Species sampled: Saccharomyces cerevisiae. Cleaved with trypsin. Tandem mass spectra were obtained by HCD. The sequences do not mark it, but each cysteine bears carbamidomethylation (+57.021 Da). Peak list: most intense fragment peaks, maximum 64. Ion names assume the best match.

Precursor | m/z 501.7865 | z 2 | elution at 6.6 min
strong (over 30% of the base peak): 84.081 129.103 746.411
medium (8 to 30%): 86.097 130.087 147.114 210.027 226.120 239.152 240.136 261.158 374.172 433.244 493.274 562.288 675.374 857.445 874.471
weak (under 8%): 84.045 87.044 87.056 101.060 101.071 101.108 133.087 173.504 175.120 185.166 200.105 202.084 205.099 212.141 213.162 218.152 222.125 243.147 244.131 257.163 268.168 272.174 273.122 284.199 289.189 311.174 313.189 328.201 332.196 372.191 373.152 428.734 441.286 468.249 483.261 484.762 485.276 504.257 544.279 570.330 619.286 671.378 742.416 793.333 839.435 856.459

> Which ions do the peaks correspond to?
imm. E-H2O = 84.045; imm. K-NH3 = 84.081; imm. L/I = 86.097; imm. N = 87.056; imm. Q = 101.071; a1 = 101.108; y1-H2O = 129.103; y1-NH3 = 130.087; y1 = 147.114; internal QA = 200.105; b4-H2O++ = 212.141; b2-H2O = 239.152; b2-NH3 = 240.136; y2-H2O = 243.147; y2-NH3 = 244.131; b2 = 257.163; y2 = 261.158; b3-NH3 = 311.174; internal QAI = 313.189; b3 = 328.201; y3 = 332.196; b8++ = 428.734; y4 = 433.244; b4 = 441.286; precursor-NH3++ = 493.274; y5-H2O = 544.279; y5 = 562.288; b5 = 570.330; b6 = 671.378; y6 = 675.374; b7 = 742.416; y7 = 746.411; b8-NH3 = 839.435; b8 = 856.459; y8-NH3 = 857.445; y8 = 874.471

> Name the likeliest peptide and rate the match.
KQAIETANK
Assignment confidence: 0.99